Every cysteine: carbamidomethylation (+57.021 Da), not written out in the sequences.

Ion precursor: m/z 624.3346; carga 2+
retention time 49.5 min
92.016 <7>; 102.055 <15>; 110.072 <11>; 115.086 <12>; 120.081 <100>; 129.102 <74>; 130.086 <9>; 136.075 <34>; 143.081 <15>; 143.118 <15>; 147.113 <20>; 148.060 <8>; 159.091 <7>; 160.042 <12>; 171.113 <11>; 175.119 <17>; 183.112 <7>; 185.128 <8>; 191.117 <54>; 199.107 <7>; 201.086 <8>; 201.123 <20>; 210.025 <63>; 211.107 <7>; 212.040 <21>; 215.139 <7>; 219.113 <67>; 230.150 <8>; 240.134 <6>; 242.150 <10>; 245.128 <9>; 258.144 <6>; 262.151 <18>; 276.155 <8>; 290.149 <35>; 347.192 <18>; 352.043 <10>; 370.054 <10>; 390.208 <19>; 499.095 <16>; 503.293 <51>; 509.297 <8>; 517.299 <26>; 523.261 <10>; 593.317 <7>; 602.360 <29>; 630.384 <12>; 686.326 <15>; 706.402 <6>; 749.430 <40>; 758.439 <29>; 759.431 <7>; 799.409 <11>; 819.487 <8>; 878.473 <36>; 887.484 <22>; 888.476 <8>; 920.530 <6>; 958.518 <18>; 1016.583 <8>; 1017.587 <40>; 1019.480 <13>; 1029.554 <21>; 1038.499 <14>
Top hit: FAAAEGAIGIAEK
Estimated probability: 0.99
Precursor error: -0.9 ppm
Cleavages seen: 9 of 12
Order not fixed by the main ion series: F1-A2, G6-A7, G9-I10
Annotation: 147.113 -> y1 +K, 276.155 -> y2 +E, 347.192 -> y3 +A, 517.299 -> y5 +GI, 630.384 -> y6 +I, 758.439 -> y8 +GA, 887.484 -> y9 +E, 958.518 -> y10 +A, 1029.554 -> y11 +A, 219.113 -> b2 +FA, 290.149 -> b3 +A, 129.102 -> y1-18, 130.086 -> y1-17, 258.144 -> y2-18, 191.117 -> a2, 262.151 -> a3, 242.150 -> internal GAI, 102.055 -> E immonium, 120.081 -> F immonium

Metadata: Peptides were generated by digestion with trypsin. Acquisition instrument: Q Exactive HF.